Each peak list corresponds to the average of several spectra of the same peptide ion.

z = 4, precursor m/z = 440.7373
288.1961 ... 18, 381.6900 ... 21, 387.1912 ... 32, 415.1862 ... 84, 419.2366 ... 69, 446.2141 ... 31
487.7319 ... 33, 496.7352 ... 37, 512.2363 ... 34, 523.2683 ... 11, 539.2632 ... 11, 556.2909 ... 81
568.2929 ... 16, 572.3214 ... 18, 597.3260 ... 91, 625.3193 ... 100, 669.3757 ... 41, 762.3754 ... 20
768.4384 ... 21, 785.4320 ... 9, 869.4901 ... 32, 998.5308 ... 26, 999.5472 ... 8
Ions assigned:
288.1961	y2
419.2366	y3
556.2909	y4
669.3757	y5
768.4384	y6
869.4901	y7
998.5308	y8
568.2929	y9²⁺
415.1862	b3
512.2363	b4
625.3193	b5
762.3754	b6
381.6900	b6²⁺
446.2141	b7²⁺
496.7352	b8²⁺
539.2632	y4-NH3
487.7319	b8-H2O²⁺
387.1912	a3
597.3260	a5
999.5472	y8 13C
Best match: REEPLHETVLHMIR (firm, 99%)
Mods: none; Explained intensity: 95%; Residues whose order the peaks leave open: R1-E3, I13-R14

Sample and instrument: This sample is of Zea mays origin. The fragmentation method was CID.